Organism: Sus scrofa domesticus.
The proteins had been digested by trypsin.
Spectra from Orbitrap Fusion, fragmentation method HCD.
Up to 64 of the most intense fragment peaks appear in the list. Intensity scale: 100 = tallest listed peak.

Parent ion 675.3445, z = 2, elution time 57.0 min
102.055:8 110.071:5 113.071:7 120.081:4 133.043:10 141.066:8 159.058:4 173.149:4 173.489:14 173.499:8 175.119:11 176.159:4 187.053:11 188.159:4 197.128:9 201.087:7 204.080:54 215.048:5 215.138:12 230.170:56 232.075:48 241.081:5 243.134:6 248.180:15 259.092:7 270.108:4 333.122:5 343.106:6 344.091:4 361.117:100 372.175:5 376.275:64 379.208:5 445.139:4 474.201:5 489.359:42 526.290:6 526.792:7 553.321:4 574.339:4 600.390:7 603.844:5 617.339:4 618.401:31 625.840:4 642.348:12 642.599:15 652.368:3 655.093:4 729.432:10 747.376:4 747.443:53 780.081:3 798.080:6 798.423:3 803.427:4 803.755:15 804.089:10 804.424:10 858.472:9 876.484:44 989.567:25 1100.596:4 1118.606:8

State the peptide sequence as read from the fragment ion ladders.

The neutral mass of the precursor (m/z 675.3445, 2+) is 1348.674 Da.

The y series goes from the C-terminus, and its starting value is water plus a proton (19.018):
y1 376.275: +357.257 = K(+229.16)
y2 489.359: +113.084 = L/I
y3 618.401: +129.042 = E
y4 747.443: +129.042 = E
y5 876.484: +129.041 = E
y6 989.567: +113.083 = L/I
y7 1118.606: +129.039 = E
Gap from the last y ion to MH+: 231.08 = a gap, perhaps A + C(+57.02)

b fragments, read from the N-terminus, starting with one proton (1.007):
b2 232.075: +231.068 = a gap, perhaps A + C(+57.02)
b3 361.117: +129.042 = E
b4 474.201: +113.084 = L/I

From these steps alone: (231.068 Da)ELEEELK[+229.1629]. Mass does not tell L from I, so L stands for either.

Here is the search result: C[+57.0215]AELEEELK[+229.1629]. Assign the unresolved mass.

The gap of 231.068 is C[+57.0215]A, calculated 231.068.
Whole peptide: calculated 1348.675 Da, measured 1348.674.

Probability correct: 99%
Identified fragments: {"imm. E": 102.055, "a1": 133.043, "int(AE)": 201.087, "a2": 204.080, "int(EL-CO)": 215.138, "intact tag": 230.170, "b2": 232.075, "int(EE-H2O)": 241.081, "int(EL)": 243.134, "int(EE)": 259.092, "a3": 333.122, "b3-H2O": 343.106, "b3": 361.117, "int(ELE)": 372.175, "y1": 376.275, "b4": 474.201, "y2": 489.359, "y3-H2O": 600.390, "y3": 618.401, "y4-H2O": 729.432, "y4": 747.443, "y5-H2O": 858.472, "y5": 876.484, "y6": 989.567, "y7-H2O": 1100.596, "y7": 1118.606}